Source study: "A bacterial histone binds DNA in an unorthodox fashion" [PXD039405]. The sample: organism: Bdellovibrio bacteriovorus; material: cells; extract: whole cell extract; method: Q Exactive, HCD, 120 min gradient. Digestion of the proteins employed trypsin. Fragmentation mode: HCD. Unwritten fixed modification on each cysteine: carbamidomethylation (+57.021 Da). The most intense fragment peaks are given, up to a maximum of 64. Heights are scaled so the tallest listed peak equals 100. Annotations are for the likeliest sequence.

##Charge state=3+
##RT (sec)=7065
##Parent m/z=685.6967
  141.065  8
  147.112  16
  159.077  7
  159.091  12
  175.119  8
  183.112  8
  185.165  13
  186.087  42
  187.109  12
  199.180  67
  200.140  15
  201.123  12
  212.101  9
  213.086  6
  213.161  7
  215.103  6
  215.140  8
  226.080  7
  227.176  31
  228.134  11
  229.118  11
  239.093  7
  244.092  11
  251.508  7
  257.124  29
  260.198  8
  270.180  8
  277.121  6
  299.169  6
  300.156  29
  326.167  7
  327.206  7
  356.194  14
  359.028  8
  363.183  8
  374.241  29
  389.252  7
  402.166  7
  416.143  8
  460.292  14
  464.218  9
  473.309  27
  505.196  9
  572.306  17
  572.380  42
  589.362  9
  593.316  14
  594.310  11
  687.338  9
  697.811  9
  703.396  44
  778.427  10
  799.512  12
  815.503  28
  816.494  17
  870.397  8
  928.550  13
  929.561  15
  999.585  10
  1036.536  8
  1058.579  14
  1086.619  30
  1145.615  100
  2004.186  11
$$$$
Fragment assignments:
ion	m/z
y1 +K	147.112
y2 +L	260.198
y3 +N	374.241
y4 +V	473.309
y5 +V	572.380
y7 +NI	799.512
y8 +E	928.550
y9 +A	999.585
y10 +S	1086.619
b2 +GQ	186.087
b3 +A	257.124
b4 +V	356.194
b9	870.397
int AVV	270.180
int NIV	327.206
int SAEN	402.166
int NGDE	416.143
y8 13C	929.561
Best hit: GQAVVNGDEVSAENIVVNLK
Probability correct: 99%
PTMs: none
Mass error: +1.9 ppm
Organism: Bdellovibrio bacteriovorus
Measured neutral mass: 2054.068 Da
Order taken from the database: G1-Q2, V5-E9, N14-I15
Probable second peptide in the scan: ILSDQEILAITR (2+), giving y1 175.119, b2 227.176, y3 389.252, y4 460.292, y7 815.503, y10 1145.615